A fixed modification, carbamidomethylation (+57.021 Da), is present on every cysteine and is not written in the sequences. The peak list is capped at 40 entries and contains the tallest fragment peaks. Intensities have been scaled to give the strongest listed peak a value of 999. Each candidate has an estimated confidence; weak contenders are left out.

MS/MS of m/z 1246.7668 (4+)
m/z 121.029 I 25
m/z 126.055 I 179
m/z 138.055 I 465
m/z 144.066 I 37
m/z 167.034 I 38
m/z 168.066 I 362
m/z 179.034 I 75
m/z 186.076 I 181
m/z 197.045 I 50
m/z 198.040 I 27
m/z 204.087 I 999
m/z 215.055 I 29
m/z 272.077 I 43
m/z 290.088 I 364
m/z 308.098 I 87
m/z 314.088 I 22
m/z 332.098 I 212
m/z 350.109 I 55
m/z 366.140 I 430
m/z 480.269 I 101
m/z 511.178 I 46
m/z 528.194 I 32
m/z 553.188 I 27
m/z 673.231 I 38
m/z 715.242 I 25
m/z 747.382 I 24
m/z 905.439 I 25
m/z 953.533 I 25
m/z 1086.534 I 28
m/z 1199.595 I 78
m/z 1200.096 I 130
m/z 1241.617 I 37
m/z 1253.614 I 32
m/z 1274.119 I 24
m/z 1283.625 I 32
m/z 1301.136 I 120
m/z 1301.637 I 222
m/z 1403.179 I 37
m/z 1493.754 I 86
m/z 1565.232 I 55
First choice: not identified
Precursor neutral mass: 4983.038 Da

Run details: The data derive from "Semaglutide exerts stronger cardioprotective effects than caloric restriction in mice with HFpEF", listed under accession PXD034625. The sample was obtained from Mus musculus. Experimental condition: material: blood plasma. The protease used was trypsin. Fragmented by HCD.